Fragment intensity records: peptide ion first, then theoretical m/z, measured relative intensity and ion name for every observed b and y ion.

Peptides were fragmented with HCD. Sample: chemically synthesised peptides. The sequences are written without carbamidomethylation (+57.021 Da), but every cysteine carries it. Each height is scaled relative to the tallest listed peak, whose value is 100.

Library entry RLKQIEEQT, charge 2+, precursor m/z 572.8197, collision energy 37
120.066 26 y1
248.124 12 y2
263.677 8 b4^2+
270.192 23 b2
320.219 9 b5^2+
384.740 11 b6^2+
398.287 39 b3
449.261 19 b7^2+
513.291 10 b8^2+
526.346 66 b4
639.430 39 b5
768.473 100 b6
897.515 87 b7
1025.574 9 b8

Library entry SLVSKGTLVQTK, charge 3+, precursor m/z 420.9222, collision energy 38
147.113 44 y1
201.123 60 b2
248.160 69 y2
300.192 3 b3
376.219 46 y3
437.771 31 y8^2+
475.287 47 y4
481.287 22 y9^2+
530.822 5 y10^2+
572.340 3 b6
587.364 3 y11^2+
588.372 22 y5
673.388 2 b7
689.419 15 y6
746.441 100 y7
874.536 12 y8
961.568 12 y9

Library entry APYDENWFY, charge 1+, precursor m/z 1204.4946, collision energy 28
169.097 12 b2
329.150 6 y2
332.160 12 b3
447.187 46 b4
515.229 5 y3
576.230 63 b5
629.272 3 y4
690.273 94 b6
758.314 1 y5
873.341 2 y6
876.352 100 b7
1023.421 36 b8
1133.457 10 y8

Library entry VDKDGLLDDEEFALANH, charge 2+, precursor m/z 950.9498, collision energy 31
156.077 100 y1
215.103 4 b2
270.120 69 y2
341.157 59 y3
343.198 9 b3
454.241 37 y4
458.225 39 b4
515.246 12 b5
525.278 25 y5
615.280 2 b11^2+
628.330 29 b6
672.346 15 y6
724.333 2 b13^2+
741.414 17 b7
801.389 7 y7
843.902 21 y15^2+
856.441 10 b8
901.416 9 y16^2+
930.432 9 y8
971.468 8 b9
1045.458 12 y9
1100.511 3 b10
1160.485 25 y10
1229.553 7 b11
1273.570 28 y11
1376.622 5 b12
1386.654 5 y12
1443.675 13 y13
1447.659 9 b13
1558.702 9 y14
1560.743 5 b14
1631.780 4 b15
1745.823 5 b16

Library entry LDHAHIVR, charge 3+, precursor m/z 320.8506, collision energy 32
175.119 53 y1
229.118 2 b2
262.669 11 y4^2+
274.187 37 y2
298.187 5 y5^2+
366.177 5 b3
366.717 18 y6^2+
387.271 47 y3
424.230 5 y7^2+
437.214 2 b4
524.330 78 y4
574.273 4 b5
595.367 100 y5

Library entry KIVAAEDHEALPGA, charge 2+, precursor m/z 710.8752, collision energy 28
242.186 4 b2
244.129 100 y3
341.255 3 b3
357.213 6 y4
412.292 1 b4
432.732 1 b8^2+
497.254 11 b9^2+
532.772 29 b10^2+
589.314 14 b11^2+
637.841 3 b12^2+
666.351 2 b13^2+
727.398 2 b7
809.379 1 y8
864.457 1 b8
993.500 5 b9
1009.458 2 y10
1064.537 13 b10
1080.496 2 y11
1177.621 44 b11
1179.564 3 y12

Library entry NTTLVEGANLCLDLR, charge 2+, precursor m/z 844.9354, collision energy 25
175.119 5 y1
216.098 25 b2
288.203 16 y2
317.146 12 b3
403.230 9 y3
430.230 27 b4
516.314 6 y4
529.298 22 b5
580.790 2 y10^2+
630.324 4 y11^2+
658.341 9 b6
676.345 21 y5
686.866 2 y12^2+
715.362 2 b7
737.390 8 y13^2+
786.399 3 b8
789.429 11 y6
900.442 2 b9
903.472 26 y7
974.509 16 y8
1013.526 6 b10
1031.530 77 y9
1160.573 100 y10
1173.557 1 b11
1259.641 61 y11
1372.725 19 y12
1473.773 8 y13

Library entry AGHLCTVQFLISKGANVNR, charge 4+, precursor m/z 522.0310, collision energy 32
175.119 4 y1
266.125 15 b3
289.162 4 y2
315.670 4 y6^2+
320.647 5 b6^2+
379.209 14 b4
379.717 24 y7^2+
388.230 6 y3
423.233 62 y8^2+
434.211 5 b8^2+
479.775 66 y9^2+
502.273 6 y4
536.317 60 y10^2+
539.240 7 b5
573.310 16 y5
609.851 68 y11^2+
630.332 100 y6
640.287 42 b6
673.881 24 y12^2+
739.356 32 b7
845.459 83 y8
867.414 19 b8
958.543 31 y9
1014.483 15 b9
1071.627 4 y10

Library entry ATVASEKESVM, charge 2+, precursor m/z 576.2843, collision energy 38
150.058 100 y1
173.092 66 b2
249.127 13 y2
272.160 23 b3
343.198 12 b4
430.230 4 b5
465.201 1 y4
559.272 4 b6
593.296 22 y5
687.367 2 b7
722.339 6 y6
809.371 20 y7
816.410 11 b8
880.408 22 y8
903.442 15 b9
979.477 4 y9